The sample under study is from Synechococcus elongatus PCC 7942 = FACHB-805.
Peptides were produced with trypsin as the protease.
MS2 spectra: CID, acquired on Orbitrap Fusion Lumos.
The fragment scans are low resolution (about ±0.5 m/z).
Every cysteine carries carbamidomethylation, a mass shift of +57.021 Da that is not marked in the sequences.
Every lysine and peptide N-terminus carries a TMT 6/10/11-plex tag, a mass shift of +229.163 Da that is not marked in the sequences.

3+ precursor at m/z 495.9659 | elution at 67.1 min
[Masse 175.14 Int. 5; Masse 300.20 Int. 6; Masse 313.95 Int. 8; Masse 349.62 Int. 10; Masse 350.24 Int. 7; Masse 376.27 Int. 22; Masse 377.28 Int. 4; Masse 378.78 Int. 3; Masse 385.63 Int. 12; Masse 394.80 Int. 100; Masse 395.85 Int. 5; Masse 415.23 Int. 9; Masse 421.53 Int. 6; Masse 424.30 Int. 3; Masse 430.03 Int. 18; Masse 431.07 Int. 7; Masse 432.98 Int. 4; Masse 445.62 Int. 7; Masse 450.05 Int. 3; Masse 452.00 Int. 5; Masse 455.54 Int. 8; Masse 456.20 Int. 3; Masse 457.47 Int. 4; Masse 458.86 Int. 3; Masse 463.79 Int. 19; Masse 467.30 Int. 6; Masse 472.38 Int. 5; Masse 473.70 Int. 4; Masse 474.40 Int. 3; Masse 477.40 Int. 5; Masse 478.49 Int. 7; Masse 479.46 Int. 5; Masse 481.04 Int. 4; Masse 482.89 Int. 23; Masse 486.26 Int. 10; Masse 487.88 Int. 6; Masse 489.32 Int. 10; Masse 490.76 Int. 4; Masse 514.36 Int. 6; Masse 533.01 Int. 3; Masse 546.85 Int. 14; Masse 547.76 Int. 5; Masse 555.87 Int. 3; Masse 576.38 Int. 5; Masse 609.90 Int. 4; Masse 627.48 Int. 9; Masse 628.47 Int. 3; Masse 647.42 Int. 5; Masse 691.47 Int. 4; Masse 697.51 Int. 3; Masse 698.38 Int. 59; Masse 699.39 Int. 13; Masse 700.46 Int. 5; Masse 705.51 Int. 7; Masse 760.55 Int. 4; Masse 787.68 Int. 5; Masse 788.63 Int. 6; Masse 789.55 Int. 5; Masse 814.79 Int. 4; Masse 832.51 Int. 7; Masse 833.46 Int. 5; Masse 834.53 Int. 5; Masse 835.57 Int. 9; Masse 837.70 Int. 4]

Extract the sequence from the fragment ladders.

Precursor m/z = 495.9659, charge = 3+, neutral mass = 1484.876 Da.

y ladder from the C-terminus, baseline water + proton = 19.018:
y1 376.27: +357.25 = K(+229.16)
y2 489.32: +113.05 = L/I
y3 576.38: +87.06 = S
y4 691.47: +115.09 = D
Delta (MH+ - last y): 794.41 = a stretch that the mass alone does not identify

The b-ion series, read from the N-terminus, with a start of 1.007 (one proton):
b2 514.36: +513.35 = a gap, perhaps F + H, or H + M(+15.99), or Q + R, after taking off the terminal +229.16
b3 627.48: +113.12 = L/I
b4 698.38: +70.90 = A

Across the two ladders, b 698.38 to the complement of y 691.47: 97.04 = P

Putting the steps together: <gap 513.35>LAPDSLK. This is not a full sequence. L stands for leucine or isoleucine, which have the same mass.

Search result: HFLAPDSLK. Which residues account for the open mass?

513.35 Da is (tmt)-HF, whose residues add up to 513.290.
Total: 1484.876 Da calculated, 1484.876 Da from the precursor.

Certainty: 99%
What each peak is: 394.80 -> y5^2 | 698.38 -> b4 | 376.27 -> y1 | 430.03 -> y6^2 | 546.85 -> b8-H2O^2 | 699.39 -> b4 iso1 | 385.63 -> y5-H2O^2 | 486.26 -> a2 | 489.32 -> y2 | 349.62 -> b4^2 | 627.48 -> b3 | 514.36 -> b2 | 576.38 -> y3 | 377.28 -> y1 iso1 | 691.47 -> y4 | 628.47 -> b3 iso1